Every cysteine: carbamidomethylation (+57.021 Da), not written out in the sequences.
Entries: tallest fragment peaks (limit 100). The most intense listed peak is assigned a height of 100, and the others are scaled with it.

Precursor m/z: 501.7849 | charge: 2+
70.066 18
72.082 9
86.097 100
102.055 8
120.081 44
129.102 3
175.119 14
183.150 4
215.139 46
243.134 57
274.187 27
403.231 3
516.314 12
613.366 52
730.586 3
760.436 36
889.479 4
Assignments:
- y1, 175.119
- y2, 274.187
- y3, 403.231
- y4, 516.314
- y5, 613.366
- y6, 760.436
- y7, 889.479
- b2, 243.134
- a2, 215.139
- P immonium, 70.066
- V immonium, 72.082
- L/I immonium, 86.097
- E immonium, 102.055
- F immonium, 120.081
Peptide call: IEFPIEVR (very high)
Mods: none
Formula: C47H75N11O13
Monoisotopic mass: 1001.5546 Da
Precursor error: +0.7 ppm
Matched intensity: 98%
Bonds covered: 7 of 7
Measured neutral mass: 1001.555 Da
Order taken from the database: none

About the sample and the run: Species of origin: Microbacterium sp. Conditions of this sample: strain: HG3. The protein sample was treated with trypsin for digestion. The instrument was Q Exactive HF.